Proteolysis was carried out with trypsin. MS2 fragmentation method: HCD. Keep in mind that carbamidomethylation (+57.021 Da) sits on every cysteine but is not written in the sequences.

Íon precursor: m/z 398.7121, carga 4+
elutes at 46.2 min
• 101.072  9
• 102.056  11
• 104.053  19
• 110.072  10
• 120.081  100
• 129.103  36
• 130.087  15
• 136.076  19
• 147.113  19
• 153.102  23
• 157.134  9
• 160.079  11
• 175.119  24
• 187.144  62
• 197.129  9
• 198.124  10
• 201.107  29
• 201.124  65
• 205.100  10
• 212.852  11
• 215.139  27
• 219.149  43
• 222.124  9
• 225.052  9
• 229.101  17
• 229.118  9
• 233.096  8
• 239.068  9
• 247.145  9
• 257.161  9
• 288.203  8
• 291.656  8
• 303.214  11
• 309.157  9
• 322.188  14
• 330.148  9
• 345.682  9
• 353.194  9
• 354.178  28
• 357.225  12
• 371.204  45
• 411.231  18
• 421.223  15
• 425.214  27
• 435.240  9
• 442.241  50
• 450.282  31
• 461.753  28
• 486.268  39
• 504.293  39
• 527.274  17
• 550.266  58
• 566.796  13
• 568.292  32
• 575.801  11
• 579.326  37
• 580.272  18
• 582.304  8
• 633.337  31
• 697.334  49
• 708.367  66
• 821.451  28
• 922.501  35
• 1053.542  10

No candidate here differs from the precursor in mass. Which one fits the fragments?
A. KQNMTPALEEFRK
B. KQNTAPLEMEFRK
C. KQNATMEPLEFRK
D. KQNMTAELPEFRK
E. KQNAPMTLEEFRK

E, peptide KQNAPMTLEEFRK.

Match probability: 99%
Peak assignments: 147.113 (y1); 303.214 (y2); 450.282 (y3); 579.326 (y4); 708.367 (y5); 821.451 (y6); 411.231 (y6^2); 922.501 (y7); 461.753 (y7^2); 1053.542 (y8); 527.274 (y8^2); 575.801 (y9^2); 257.161 (b2); 371.204 (b3); 442.241 (b4); 129.103 (y1-H2O); 130.087 (y1-NH3); 345.682 (y5-H2O^2); 566.796 (y9-H2O^2); 353.194 (b3-H2O); 354.178 (b3-NH3); 425.214 (b4-NH3); 187.144 (int TL-CO); 197.129 (int TL-H2O); 201.107 (int PM-CO); 205.100 (int MT-CO); 215.139 (int TL); 229.101 (int PM); 233.096 (int MT); 330.148 (int PMT); 101.072 (Imm-Q); 102.056 (Imm-E); 104.053 (Imm-M); 120.081 (Imm-F)